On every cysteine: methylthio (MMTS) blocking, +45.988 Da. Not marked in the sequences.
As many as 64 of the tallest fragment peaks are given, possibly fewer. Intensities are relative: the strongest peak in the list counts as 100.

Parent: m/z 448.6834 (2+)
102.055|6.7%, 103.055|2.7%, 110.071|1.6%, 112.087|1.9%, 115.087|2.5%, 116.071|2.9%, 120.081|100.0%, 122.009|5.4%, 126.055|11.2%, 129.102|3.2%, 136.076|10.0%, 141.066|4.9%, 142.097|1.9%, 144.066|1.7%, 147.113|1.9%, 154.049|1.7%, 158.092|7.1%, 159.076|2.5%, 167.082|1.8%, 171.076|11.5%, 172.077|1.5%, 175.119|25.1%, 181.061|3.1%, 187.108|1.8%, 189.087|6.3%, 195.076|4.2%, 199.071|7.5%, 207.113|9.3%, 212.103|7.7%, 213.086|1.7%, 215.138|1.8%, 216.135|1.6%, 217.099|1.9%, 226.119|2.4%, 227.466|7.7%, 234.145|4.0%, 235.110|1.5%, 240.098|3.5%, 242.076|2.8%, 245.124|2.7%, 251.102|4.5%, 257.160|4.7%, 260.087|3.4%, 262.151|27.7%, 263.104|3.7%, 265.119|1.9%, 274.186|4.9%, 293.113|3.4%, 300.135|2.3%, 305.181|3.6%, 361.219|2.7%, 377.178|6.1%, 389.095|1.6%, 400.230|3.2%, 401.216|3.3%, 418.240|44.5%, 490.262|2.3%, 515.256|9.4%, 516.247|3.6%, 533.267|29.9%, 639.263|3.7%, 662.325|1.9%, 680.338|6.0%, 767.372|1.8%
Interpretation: QECLDSR, 0.99
Elemental formula: C33H57N11O14S2 | Monoisotopic mass: 895.3528 Da | Precursor error: -0.6 ppm | Explained intensity: 19% | Cleavages seen: 5 of 6 | Species: Homo sapiens | Observed mass: 895.352 Da
Explained peaks: {"Imm-E": 102.06, "Imm-R-17": 112.09, "y1-17": 158.09, "y1": 175.12, "b2-18": 240.10, "y2-17": 245.12, "y2": 262.15, "y3": 377.18, "b3-18": 389.10, "y4": 490.26, "y5": 639.26}

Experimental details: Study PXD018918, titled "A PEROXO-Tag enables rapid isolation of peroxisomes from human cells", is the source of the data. Derived from Homo sapiens. The study introduces a peroxisome-targeted 3XHA epitope tag (PEROXO-Tag) and an anti-HA immunoprecipitation workflow for rapid isolation of peroxisomes from HEK293T cells, characterised by proteomics. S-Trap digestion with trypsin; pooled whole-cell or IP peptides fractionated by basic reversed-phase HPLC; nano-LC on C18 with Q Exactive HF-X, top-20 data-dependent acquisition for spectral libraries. Peptides were produced with trypsin as the protease. Note that the instrument was Q Exactive HF-X.